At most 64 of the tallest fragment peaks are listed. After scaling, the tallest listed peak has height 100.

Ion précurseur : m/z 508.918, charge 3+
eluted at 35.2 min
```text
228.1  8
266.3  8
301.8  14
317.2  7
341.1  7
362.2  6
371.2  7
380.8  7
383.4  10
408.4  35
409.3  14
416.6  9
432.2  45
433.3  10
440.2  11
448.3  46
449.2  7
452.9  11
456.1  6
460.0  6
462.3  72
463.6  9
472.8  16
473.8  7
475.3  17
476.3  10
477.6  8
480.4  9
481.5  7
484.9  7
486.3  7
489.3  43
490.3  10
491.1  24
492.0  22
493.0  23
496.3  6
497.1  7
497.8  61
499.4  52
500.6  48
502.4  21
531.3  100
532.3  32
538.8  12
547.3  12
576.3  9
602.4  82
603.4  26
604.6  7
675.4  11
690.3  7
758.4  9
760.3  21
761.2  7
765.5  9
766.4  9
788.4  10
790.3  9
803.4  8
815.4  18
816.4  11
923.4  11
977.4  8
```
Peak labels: 317.2 is y3 | 432.2 is y4 | 531.3 is y5 | 266.3 is y5^2 | 602.4 is y6 | 301.8 is y6^2 | 765.5 is y7 | 383.4 is y7^2 | 440.2 is y8^2 | 371.2 is b3 | 486.3 is b4 | 760.3 is b6 | 380.8 is b6^2 | 923.4 is b7 | 462.3 is b7^2 | 497.8 is b8^2 | 547.3 is b9^2 | 977.4 is b8-NH3 | 433.3 is y4 13C | 532.3 is y5 13C | 603.4 is y6 13C | 761.2 is b6 13C
Leading candidate: KLEN[+0.9840]C[+57.0215]NYAVDLGK
Conf.: 0.85
Alternative assignments: KLENC[+57.0215]N[+0.9840]YAVDLGK (0.10)
The site of the modification is ambiguous.
Chemical formula: C65H105N17O23S; Cleavages seen: 8 of 12; From protein: Plastin-2 (Lcp1, Q61233); Location: 456-468; Protein's organism: Mus musculus; Neutral mass: 1523.732 Da

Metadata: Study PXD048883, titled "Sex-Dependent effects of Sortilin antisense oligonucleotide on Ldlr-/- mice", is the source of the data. Organism: Mus musculus. The study tests whether silencing sortilin with an antisense oligonucleotide reduces atherosclerosis and vascular calcification, and whether the effect depends on sex. Male and female Ldlr-deficient mice on a high-fat diet received a control antisense oligonucleotide or the sortilin one for 15 weeks (n=5 per group). Aortic arches were analysed by label-free proteomics. Conditions of this sample: material: aortic arch; genotype: Ldlr knockout; medium: high-fat diet; time: 15 weeks of treatment; treatment: control antisense oligonucleotide (ASO-CT). Proteins were digested with trypsin. Mass spectrometer: Orbitrap Fusion Lumos. Fragmentation method: CID. Fragment masses are of low resolution, good to about 0.5 m/z.